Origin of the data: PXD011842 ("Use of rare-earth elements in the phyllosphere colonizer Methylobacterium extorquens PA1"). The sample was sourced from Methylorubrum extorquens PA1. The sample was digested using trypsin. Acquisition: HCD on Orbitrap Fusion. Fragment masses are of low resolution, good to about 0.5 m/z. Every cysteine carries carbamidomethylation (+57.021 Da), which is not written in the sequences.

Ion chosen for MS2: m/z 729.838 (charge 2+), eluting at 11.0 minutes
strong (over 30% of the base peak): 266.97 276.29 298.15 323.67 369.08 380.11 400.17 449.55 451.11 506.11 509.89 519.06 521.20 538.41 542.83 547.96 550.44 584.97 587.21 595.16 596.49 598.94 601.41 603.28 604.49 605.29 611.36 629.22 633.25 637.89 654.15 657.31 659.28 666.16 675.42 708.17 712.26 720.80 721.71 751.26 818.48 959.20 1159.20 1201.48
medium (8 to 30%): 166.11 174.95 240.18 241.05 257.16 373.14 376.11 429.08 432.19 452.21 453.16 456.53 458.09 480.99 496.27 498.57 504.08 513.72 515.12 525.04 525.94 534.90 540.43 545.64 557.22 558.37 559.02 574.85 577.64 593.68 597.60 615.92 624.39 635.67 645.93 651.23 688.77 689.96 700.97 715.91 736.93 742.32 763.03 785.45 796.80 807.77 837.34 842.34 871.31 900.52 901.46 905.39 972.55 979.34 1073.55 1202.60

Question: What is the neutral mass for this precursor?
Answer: In daltons, 1457.661, from (m/z − 1.00728) × 2.

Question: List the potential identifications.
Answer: KESIEEMNHADR
P(correct): 90%

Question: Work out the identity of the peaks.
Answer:
ion	m/z
y1	174.95
y10	1201.48
y10^2+	601.41
b4	458.09
b5	587.21
b2-H2O	240.18
b2-NH3	241.05
parent-H2O^2+	720.80
y10 iso1	1202.60

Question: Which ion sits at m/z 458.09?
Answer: That peak, m/z 458.09, is b4: the first 4 residues (KESI), charge 1+.

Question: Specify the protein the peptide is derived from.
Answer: Bacterioferritin (bfr, A0A1S1P7U4), residues 46 to 57.